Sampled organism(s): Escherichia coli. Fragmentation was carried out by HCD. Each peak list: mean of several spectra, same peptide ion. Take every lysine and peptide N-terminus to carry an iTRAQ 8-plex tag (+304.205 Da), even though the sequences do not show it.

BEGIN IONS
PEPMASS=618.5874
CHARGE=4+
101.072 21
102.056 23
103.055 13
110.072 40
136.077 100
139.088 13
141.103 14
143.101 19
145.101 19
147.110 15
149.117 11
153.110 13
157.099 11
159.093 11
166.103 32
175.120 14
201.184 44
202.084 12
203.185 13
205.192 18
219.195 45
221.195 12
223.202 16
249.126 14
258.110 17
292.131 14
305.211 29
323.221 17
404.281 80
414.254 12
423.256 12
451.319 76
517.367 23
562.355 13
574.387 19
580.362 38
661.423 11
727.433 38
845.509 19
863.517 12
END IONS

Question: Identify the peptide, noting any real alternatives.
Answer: VIGSTTYQEFSNIFEK (very high)

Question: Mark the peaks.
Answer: 101.072 immonium Q | 102.056 immonium E | 136.077 immonium Y | 202.084 internal SN | 258.110 internal QE | 292.131 internal YQ | 305.211 cleaved tag | 404.281 b1 | 451.319 y1 | 517.367 b2 | 562.355 y2-H2O | 574.387 b3 | 580.362 y2 | 661.423 b4 | 727.433 y3 | 845.509 b6-H2O | 863.517 b6

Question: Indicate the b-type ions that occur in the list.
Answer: b1, b2, b3, b4 and b6.